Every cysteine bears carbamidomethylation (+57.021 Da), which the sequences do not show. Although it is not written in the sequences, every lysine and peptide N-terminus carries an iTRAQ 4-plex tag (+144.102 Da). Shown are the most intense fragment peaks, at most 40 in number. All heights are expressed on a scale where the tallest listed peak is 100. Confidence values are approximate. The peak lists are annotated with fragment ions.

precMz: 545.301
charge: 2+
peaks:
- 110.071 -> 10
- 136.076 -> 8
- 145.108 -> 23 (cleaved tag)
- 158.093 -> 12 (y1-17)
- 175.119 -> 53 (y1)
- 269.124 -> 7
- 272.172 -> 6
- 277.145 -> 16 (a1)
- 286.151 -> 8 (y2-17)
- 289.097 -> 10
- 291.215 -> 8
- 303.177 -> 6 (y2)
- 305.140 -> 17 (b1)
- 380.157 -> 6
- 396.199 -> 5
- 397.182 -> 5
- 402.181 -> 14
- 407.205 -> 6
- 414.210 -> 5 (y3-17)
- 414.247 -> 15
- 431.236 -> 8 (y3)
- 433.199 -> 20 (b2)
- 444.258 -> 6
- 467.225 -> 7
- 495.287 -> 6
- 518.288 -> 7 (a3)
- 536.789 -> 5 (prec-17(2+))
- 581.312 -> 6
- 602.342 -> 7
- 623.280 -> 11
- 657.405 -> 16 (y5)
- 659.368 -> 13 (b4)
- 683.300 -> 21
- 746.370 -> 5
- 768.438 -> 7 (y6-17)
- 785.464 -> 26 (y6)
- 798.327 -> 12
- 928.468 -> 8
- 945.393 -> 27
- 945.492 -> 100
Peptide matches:
1. CQLLQQR, 99%
Modified residues: only the fixed ones
Cleavages seen: 5 of 6
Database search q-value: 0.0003
Source protein: Hsp70-binding protein 1 (Hspbp1, Q99P31)
Location: 323-329
Precursor neutral mass: 1088.587 Da
Order not fixed by the main ion series: none

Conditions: Origin (species): Mus musculus. Sample conditions: material: sperm; itraq mix: Cmtm4 knockout and wild type. Protein cleavage by trypsin. The instrument was Q Exactive.